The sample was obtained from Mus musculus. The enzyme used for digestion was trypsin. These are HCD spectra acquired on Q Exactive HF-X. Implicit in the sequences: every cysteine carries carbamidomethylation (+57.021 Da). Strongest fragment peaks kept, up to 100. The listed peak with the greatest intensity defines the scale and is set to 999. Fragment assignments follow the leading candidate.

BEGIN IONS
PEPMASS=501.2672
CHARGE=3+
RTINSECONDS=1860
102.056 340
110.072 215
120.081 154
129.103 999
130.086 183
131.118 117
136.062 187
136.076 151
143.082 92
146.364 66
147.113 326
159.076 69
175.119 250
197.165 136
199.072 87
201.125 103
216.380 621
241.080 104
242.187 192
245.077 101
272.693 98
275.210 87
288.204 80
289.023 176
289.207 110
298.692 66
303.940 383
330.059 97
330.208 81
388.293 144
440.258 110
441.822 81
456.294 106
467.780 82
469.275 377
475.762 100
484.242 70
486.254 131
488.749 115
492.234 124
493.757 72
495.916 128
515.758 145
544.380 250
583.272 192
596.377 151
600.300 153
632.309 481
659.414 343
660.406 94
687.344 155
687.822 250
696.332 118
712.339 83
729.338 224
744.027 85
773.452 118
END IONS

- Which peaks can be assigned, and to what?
  102.056 = immonium E, 129.103 = y1-H2O, 130.086 = y1-NH3, 147.113 = y1, 242.187 = b2, 272.693 = y5++, 275.210 = y2, 330.208 = y6++, 388.293 = y3, 486.254 = b4, 544.380 = y5, 583.272 = b5-NH3, 600.300 = b5, 659.414 = y6, 687.344 = y12++, 729.338 = b6, 773.452 = y7

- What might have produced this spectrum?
  KIDENENN[+0.9840]GVLKK
Conf.: firm

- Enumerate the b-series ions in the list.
  b2, b4, b5 and b6.